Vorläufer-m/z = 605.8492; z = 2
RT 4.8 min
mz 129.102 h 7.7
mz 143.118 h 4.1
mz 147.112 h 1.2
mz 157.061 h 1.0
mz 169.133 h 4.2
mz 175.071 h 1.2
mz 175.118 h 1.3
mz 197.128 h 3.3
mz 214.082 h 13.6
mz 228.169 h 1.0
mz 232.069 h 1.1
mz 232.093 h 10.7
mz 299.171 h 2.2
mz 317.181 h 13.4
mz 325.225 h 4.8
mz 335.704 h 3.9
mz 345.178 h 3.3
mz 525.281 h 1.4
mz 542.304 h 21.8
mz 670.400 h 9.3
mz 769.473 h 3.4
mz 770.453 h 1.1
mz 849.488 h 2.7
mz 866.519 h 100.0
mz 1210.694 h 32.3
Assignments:
866.52 → y8
1210.69 → precursor
542.30 → y5
214.08 → b3-18
317.18 → a4
232.09 → b3
670.40 → y6
325.23 → int. PVK
169.13 → int. PV-28
335.70 → y6(2+)
769.47 → y7
197.13 → int. PV
345.18 → b4
849.49 → y8-17
525.28 → y5-17
175.12 → y1
175.07 → b2
157.06 → b2-18
228.17 → int. VK
Suggested sequence: SSGIPVKPVNGR
Est. probability: 0.99
PTMs: none; Chemical formula: C52H91N17O16; Calculated mass: 1209.6830 Da; Precursor error: +0.7 ppm

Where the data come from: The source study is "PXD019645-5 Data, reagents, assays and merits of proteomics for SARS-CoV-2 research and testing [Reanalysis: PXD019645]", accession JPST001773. The sample was digested using trypsin. Spectra from Orbitrap Fusion Lumos.